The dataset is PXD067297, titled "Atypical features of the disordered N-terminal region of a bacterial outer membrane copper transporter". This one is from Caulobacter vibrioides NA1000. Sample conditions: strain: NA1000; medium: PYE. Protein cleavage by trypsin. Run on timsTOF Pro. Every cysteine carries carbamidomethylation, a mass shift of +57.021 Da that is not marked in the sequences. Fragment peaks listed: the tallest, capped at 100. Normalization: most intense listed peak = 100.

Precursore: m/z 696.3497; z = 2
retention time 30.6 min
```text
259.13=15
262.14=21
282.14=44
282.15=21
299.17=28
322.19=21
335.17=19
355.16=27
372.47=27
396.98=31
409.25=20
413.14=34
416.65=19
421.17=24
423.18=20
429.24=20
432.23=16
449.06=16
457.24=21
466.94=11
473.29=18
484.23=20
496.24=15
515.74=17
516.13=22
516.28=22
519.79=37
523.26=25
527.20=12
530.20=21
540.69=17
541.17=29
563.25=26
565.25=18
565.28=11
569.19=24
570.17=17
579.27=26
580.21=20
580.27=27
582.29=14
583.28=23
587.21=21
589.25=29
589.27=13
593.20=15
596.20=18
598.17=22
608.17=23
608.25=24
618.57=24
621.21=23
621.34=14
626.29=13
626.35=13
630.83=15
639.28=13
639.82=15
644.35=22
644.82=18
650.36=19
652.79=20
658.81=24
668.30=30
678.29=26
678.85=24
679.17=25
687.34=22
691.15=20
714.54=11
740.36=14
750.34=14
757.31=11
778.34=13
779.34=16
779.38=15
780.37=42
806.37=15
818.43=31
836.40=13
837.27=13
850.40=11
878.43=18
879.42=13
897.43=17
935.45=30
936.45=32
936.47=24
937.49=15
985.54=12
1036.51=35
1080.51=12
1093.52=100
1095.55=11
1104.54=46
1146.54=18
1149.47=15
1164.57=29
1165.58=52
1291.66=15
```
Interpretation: NIAGTGVVDQDFR (prob. 0.99)
Modified residues: none | Chemical formula: C59H94N18O21 | Calculated mass: 1390.6841 Da | Share of listed intensity explained: 21% | Backbone bonds with an ion: 8 of 12 | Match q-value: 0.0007 | Species: Caulobacter vibrioides | Precursor neutral mass: 1390.685 Da | Specificity: one end was not made by the enzyme | Residues the ladder does not order: N1-I2, V8-D9, Q10-D11, F12-R13
Marked peaks: 322.19 -> y2; 565.28 -> y4; 779.38 -> y6; 878.43 -> y7; 935.45 -> y8; 1036.51 -> y9; 1093.52 -> y10; 1164.57 -> y11; 299.17 -> b3; 457.24 -> b5; 1146.54 -> y11-H2O; 282.14 -> b3-NH3; 937.49 -> b10-H2O; 429.24 -> a5; 687.34 -> parent-H2O++; 936.45 -> y8 iso1